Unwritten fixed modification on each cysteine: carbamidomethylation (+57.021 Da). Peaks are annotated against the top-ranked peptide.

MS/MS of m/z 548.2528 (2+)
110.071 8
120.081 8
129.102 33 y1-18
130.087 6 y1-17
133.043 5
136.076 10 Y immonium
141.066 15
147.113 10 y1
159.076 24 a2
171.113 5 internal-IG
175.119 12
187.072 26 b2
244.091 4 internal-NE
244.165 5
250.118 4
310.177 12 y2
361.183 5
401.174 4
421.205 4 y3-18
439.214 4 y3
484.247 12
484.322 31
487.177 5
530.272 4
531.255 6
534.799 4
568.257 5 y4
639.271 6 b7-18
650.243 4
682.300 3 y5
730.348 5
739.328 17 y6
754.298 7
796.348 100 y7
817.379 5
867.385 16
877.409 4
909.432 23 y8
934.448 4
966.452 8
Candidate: GEIGGNEEYK
Confidence: 0.99
Mods: none | Chemical formula: C46H70N12O19 | Calculated monoisotopic mass: 1094.4880 Da | Precursor mass error: +2.8 ppm | Matched intensity: 62% | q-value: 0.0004 | From protein: ATP-citrate synthase isoform X1 (aclya, A0AC58ILN4) | Residues: 708-717 | Specificity: one end was not made by the enzyme | Order not fixed by the main ion series: G1-E2

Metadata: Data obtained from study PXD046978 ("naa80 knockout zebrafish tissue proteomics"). Sample source (organism): Danio rerio. Conditions of this sample: material: gut; genotype: wild type. The protease here was trypsin. MS/MS on Orbitrap Exploris 480, fragmentation by HCD.